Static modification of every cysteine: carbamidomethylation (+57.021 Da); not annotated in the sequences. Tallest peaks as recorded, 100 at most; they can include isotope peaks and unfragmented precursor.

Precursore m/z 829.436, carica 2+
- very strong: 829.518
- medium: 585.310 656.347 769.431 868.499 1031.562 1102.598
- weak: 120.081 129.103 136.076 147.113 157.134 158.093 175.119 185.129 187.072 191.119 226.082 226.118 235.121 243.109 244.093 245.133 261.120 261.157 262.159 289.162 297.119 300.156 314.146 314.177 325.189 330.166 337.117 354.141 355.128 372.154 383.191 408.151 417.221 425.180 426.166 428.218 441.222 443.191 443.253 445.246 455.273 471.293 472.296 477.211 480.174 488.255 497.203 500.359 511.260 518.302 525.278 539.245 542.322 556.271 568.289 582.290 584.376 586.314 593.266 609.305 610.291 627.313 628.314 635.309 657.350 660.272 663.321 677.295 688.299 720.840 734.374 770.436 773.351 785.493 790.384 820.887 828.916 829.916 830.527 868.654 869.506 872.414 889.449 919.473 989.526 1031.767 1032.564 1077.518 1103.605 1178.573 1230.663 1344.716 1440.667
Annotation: 585.31 -> y6 | 1031.56 -> y10 | 769.43 -> y8 | 656.35 -> y7 | 868.50 -> y9 | 1102.60 -> y11 | 175.12 -> y1 | 1032.56 -> y10 M+1 | 157.13 -> a2 | 185.13 -> b2 | 770.44 -> y8 M+1 | 1103.61 -> y11 M+1 | 869.51 -> y9 M+1 | 243.11 -> internal NQ | 586.31 -> y6 M+1 | 354.14 -> internal ENQ-H2O | 657.35 -> y7 M+1 | 226.08 -> internal EN-H2O | 1230.66 -> y12 | 539.25 -> b5-NH3 | 556.27 -> b5 | 428.22 -> b4 | 314.15 -> internal NQA | 610.29 -> b6-NH3 | 244.09 -> internal EN | 372.15 -> internal ENQ | 443.19 -> internal ENQA | 1344.72 -> y13 | 289.16 -> y3 | 627.31 -> b6 | 889.45 -> b8 | 568.29 -> y6-NH3 | 790.38 -> b7 | 314.18 -> b3 | 773.35 -> b7-NH3 | 477.21 -> internal NQAY | 872.41 -> b8-NH3 | 136.08 -> imm. Y | 158.09 -> y1-NH3 | 417.22 -> y4 | 609.31 -> b6-H2O | 488.26 -> y5 | 628.31 -> b6 M+1
Best match: AIENQAYVLAPAQGGR - 99%
Mods: none
Chemical formula: C72H116N22O23
Calculated monoisotopic mass: 1656.8584 Da
Explained intensity: 49%
Backbone bonds with an ion: 13 of 15
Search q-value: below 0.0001
Order taken from the database: A1-I2

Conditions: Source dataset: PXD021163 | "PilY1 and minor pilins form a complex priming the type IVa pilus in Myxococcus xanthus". The sample derives from Myxococcus xanthus DK 1622. The protein sample was treated with trypsin for digestion. Measurements were performed with Q Exactive as the instrument.